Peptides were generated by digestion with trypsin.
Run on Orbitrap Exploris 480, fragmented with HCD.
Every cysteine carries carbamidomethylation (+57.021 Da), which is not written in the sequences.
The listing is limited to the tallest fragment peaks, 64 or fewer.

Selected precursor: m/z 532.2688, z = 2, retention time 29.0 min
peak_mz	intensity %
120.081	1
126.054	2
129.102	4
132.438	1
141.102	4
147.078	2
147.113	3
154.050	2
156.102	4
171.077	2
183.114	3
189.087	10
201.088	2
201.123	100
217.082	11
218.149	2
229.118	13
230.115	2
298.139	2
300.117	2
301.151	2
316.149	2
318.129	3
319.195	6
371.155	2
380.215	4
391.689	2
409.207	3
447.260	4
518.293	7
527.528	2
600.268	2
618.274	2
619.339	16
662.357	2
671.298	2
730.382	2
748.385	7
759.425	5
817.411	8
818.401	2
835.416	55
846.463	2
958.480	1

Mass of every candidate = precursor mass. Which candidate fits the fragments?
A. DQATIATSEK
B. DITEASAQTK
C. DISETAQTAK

C
b and y ions matched in the spectrum: 1 for A, 4 for B and 10 for C.

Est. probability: 99%
Labelled peaks: 147.113 = y1, 218.149 = y2, 319.195 = y3, 447.260 = y4, 518.293 = y5, 619.339 = y6, 748.385 = y7, 835.416 = y8, 229.118 = b2, 316.149 = b3, 129.102 = y1-18, 817.411 = y8-18, 409.207 = y8-18^2, 298.139 = b3-18, 201.123 = a2, 189.087 = internal SE-28, 217.082 = internal SE, 230.115 = internal QT, 300.117 = internal SET-18, 301.151 = internal TAQ, 318.129 = internal SET